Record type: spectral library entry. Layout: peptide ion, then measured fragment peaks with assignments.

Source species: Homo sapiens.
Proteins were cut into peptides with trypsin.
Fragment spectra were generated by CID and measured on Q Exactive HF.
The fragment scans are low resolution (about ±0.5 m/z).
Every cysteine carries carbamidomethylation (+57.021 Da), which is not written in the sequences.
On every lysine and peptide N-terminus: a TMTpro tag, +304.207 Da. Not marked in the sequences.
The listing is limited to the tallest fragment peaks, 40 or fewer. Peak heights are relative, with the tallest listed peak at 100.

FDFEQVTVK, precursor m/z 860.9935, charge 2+
451.39 = 54 <y1>
550.36 = 22 <y2>
556.26 = 34
567.45 = 32 <b2>
595.15 = 14
651.39 = 39 <y3>
684.30 = 32
695.46 = 13
699.77 = 12
750.57 = 17 <y4>
803.73 = 12
807.42 = 17
808.61 = 21
809.53 = 13
815.34 = 22
825.51 = 27
826.55 = 31
828.76 = 20
829.57 = 16
834.51 = 13
839.70 = 23
843.31 = 100 <b4>
844.28 = 33 <b4 iso1>
845.47 = 12
852.14 = 48 <prec-H2O++>
908.37 = 13
971.54 = 19 <b5>
1007.58 = 14 <y6>
1037.58 = 33
1038.66 = 19
1070.47 = 27 <b6>
1144.28 = 67
1145.26 = 32
1154.67 = 25 <y7>
1252.67 = 12 <b8-H2O or y8-NH3>
1270.63 = 18 <b8>
1560.82 = 12
1563.80 = 18
1564.79 = 19
1565.87 = 22
Estimated confidence: confident, 99%

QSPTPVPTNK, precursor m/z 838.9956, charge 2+
433.27 = 9 <b1>
451.27 = 10 <y1>
520.31 = 6 <b2>
565.44 = 6 <y2>
658.34 = 8
659.34 = 7
681.40 = 6
707.31 = 6
718.49 = 17 <b4>
724.24 = 6
738.32 = 8
763.42 = 46 <y4>
764.35 = 10 <y4 iso1>
785.90 = 100
787.01 = 7
803.71 = 17
804.70 = 7
807.16 = 19
808.15 = 7
817.63 = 6
818.67 = 7
820.85 = 6
821.46 = 41
822.46 = 24
830.06 = 33 <prec-H2O++>
914.49 = 27 <b6>
919.54 = 6
920.36 = 14
921.48 = 10
959.54 = 15 <y6>
999.67 = 6
1157.61 = 11 <y8>
1244.68 = 8 <y9>
1516.78 = 10
1517.77 = 7
1518.77 = 6
1519.78 = 13
1520.82 = 10
1521.81 = 11
1522.75 = 11
Estimated confidence: confident, 99%

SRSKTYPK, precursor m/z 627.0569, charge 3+
274.77 = 9 <b2++ or y2++>
321.25 = 36
323.25 = 8
356.21 = 7 <y3++>
409.31 = 5
437.26 = 5
438.32 = 26
439.31 = 5
451.28 = 11 <y1>
485.92 = 19
507.36 = 5
509.35 = 5
531.33 = 5
535.46 = 68
537.25 = 5
547.34 = 7
548.38 = 90 <y2 or b2>
549.37 = 13
566.51 = 6
574.34 = 20
581.42 = 6
583.37 = 8
584.84 = 100 <b5++>
585.45 = 31
591.17 = 13
594.35 = 6
595.50 = 6
605.36 = 5
609.31 = 58
610.36 = 12
611.49 = 6
612.35 = 5
618.04 = 34
666.58 = 50 <y6++ or b6++>
711.43 = 38 <y3>
712.39 = 8 <y3 iso1>
732.38 = 5
810.49 = 15
1069.68 = 5
1168.68 = 6 <b5>
Estimated confidence: fairly confident, 90%

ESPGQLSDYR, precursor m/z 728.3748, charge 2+
305.22 = 5
321.22 = 8 <y2-NH3>
338.21 = 75 <y2>
406.26 = 5 <a1>
434.26 = 16 <b1>
451.25 = 5
521.26 = 16 <b2>
522.33 = 5 <b2 iso1>
537.34 = 5
583.41 = 10
628.39 = 5
652.40 = 7
653.35 = 5
676.18 = 6
679.46 = 26
692.38 = 5
695.51 = 6
696.44 = 9
710.42 = 44
711.44 = 11
713.47 = 5
719.56 = 21 <prec-H2O++>
780.17 = 32
781.04 = 10
803.38 = 8 <b5>
916.53 = 7 <b6>
935.46 = 15 <y8>
1022.47 = 19 <y9>
1023.57 = 5 <y9 iso1>
1118.58 = 100 <b8>
1119.62 = 14 <b8 iso1>
1226.61 = 5
1294.56 = 13
1295.59 = 18
1296.63 = 10
1297.64 = 9
1298.66 = 16
1299.62 = 14
1300.65 = 23
1301.67 = 8
Estimated confidence: confident, 99%